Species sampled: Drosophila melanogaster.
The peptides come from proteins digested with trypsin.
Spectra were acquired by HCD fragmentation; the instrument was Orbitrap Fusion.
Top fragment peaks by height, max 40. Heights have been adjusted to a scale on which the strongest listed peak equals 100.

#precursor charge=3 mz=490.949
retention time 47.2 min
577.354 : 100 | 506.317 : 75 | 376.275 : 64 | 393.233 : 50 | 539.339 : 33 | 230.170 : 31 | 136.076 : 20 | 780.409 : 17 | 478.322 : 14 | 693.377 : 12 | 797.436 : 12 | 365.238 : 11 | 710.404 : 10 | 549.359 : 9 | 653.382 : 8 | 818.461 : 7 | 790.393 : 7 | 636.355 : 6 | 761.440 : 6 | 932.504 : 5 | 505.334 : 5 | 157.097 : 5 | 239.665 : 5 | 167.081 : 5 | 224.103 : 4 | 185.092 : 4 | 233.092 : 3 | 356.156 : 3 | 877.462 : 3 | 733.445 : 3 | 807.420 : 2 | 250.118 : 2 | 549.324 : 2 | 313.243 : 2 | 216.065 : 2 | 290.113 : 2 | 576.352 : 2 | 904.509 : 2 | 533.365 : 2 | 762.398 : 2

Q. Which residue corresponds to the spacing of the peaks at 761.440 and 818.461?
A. The separation is 57.021, consistent with glycine (G) at residue mass 57.021.

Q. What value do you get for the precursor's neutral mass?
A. Neutral mass = 3 × (m/z − 1.00728) = 1469.825 Da.

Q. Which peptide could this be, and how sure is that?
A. [TMT6plex]-YIAPSGNYK[TMT6plex], very high, 99%

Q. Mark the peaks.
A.
mz,ion
376.275,y1
539.339,y2
653.382,y3
710.404,y4
797.436,y5
393.233,b1
506.317,b2
577.354,b3
761.440,b5
818.461,b6
932.504,b7
636.355,y3-NH3
693.377,y4-NH3
780.409,y5-NH3
877.462,y6-NH3
365.238,a1
478.322,a2
549.359,a3
733.445,a5
904.509,a7
157.097,int PS-CO
167.081,int PS-H2O
185.092,int PS
356.156,int PSGN
136.076,Y immonium
230.170,whole tag

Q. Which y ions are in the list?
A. y1, y2, y3, y4 and y5.

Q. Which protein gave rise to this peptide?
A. V-type proton ATPase catalytic subunit A isoform 2 (Vha68-2, Q27331), residues 175 to 183.

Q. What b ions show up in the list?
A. b1, b2, b3, b5, b6 and b7.

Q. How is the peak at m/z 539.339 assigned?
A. The peak at m/z 539.339 is y2: the last 2 residues (YK), charge 1+.